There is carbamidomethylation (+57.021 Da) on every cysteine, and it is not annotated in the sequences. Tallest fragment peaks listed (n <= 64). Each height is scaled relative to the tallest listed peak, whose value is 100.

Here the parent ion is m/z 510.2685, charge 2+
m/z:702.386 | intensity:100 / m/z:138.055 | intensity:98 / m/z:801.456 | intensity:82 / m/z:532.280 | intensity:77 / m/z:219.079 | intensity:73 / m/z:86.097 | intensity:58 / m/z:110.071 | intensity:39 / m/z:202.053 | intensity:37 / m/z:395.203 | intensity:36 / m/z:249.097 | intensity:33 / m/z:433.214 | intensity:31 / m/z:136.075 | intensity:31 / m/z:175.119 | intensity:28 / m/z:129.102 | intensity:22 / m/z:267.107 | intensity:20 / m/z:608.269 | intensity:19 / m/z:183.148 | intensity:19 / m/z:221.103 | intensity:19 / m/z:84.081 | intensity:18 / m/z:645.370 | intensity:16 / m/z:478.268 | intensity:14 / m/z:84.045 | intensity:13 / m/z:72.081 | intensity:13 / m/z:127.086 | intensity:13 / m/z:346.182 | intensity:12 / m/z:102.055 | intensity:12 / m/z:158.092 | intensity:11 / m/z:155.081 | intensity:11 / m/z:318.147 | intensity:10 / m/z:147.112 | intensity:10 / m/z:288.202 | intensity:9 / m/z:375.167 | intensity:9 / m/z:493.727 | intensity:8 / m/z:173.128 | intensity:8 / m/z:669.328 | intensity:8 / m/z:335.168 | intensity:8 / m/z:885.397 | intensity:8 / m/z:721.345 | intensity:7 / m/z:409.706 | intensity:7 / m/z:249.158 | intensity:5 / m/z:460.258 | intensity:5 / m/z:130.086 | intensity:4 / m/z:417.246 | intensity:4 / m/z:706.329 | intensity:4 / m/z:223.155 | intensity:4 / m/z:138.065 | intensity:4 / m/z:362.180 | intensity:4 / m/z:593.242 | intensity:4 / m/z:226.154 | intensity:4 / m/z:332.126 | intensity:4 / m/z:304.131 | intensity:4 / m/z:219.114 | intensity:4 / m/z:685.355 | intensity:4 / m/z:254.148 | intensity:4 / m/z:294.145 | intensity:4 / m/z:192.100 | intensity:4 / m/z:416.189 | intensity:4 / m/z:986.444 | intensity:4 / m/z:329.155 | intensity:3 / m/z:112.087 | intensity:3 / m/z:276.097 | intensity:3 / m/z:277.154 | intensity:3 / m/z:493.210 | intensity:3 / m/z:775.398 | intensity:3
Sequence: AM(ox)VGIVSGGGR
Confidence: 0.99
Competing matches: n/a
Modifications: oxidation on M2
Chemical formula: C41H74N14O14S
Calculated mass: 1018.5230 Da
Explained intensity: 50%
Bond coverage: 7 of 10
Source protein: Large ribosomal subunit protein uL2 (MEDL_49467, A0A8S3TTY1)
Stretches of unproven order: A1-M2
Ions assigned: V immonium at 72.081, L/I immonium at 86.097, R-NH3 immonium at 112.087, b(2)-CH4SO at 155.081, y(1)-NH3 at 158.092, y(1) at 175.119, b(2) at 219.079, b(3)-CH4SO at 254.148, int. M(ox)VG at 304.131, b(3) at 318.147, y(4)-NH3 at 329.155, y(4) at 346.182, b(4) at 375.167, y(5)-NH3 at 416.189, y(5) at 433.214, p-CH4SO++ at 478.268, y(6) at 532.280, y(7) at 645.370, y(8)-NH3 at 685.355, y(8) at 702.386, y(9) at 801.456

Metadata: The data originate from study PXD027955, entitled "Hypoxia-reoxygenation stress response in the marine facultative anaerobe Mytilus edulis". Species: Mytilus edulis. Recorded for this sample: material: digestive gland mitochondria; extract: phosphoprotein enrichment; treatment: normoxic control. enzyme=trypsin. Instrument: Q Exactive.